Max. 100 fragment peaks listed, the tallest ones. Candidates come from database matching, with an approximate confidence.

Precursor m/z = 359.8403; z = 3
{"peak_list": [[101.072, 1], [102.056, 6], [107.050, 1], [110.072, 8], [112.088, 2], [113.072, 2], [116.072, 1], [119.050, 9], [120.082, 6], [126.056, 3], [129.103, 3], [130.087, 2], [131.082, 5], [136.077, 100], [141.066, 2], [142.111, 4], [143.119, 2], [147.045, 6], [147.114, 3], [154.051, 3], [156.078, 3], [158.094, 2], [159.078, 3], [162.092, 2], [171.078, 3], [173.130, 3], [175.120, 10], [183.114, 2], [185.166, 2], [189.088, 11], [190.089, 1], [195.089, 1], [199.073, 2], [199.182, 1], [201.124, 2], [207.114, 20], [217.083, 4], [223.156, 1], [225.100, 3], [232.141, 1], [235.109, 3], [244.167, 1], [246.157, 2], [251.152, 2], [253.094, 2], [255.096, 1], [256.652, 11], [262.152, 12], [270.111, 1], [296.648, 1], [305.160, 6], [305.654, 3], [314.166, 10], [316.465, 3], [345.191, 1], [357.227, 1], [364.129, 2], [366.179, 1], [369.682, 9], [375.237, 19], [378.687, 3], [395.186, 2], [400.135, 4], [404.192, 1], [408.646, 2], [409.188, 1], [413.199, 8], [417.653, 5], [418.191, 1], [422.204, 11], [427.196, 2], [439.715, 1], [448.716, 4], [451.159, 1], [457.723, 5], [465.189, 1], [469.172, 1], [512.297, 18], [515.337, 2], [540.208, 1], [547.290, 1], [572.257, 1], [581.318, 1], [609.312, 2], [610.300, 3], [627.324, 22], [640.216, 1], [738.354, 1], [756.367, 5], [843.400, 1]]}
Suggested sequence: YASEN(deam)HLSR
Confidence in the match: near certain, 99%
Chemical formula: C45H68N14O17 | Calculated monoisotopic mass: 1076.4887 Da | Precursor mass error: +9.6 ppm | Source protein: Transmembrane 4 L6 family member 1 (TM4SF1, P30408) | Organism: Homo sapiens | Residues the ladder does not order: none
Ions assigned: 136.077 immonium Y | 627.324 y5 | 207.114 a2 | 375.237 y3 | 512.297 y4 | 262.152 y2 | 189.088 SE-CO internal | 256.652 y4^2 | 422.204 y7^2 | 175.120 y1 | 314.166 y5^2 | 369.682 y6-H2O^2 | 110.072 immonium H | 413.199 y7-H2O^2 | 102.056 immonium E | 305.160 y5-H2O^2 | 756.367 y6 | 131.082 AS-CO internal | 457.723 y8^2 | 217.083 SE internal | 448.716 y8-H2O^2 | 235.109 b2 | 159.078 AS internal | 225.100 N(deam)H-CO internal | 173.130 LS-CO internal | 305.654 y5-NH3^2 | 378.687 y6^2 | 610.300 y5-NH3 | 158.094 y1-NH3 | 199.073 SE-H2O internal | 201.124 LS internal | 251.152 HL internal | 253.094 N(deam)H internal | 141.066 AS-H2O internal | 183.114 LS-H2O internal | 609.312 y5-H2O | 112.088 immonium R-NH3 | 738.354 y6-H2O | 469.172 SEN(deam)H internal | 843.400 y7 | 366.179 N(deam)HL internal | 357.227 y3-H2O | 223.156 HL-CO internal

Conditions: Sample from Homo sapiens. Sample conditions: method: Q Exactive, LC-MS/MS. For digestion, trypsin was used. Fragmentation was done with HCD.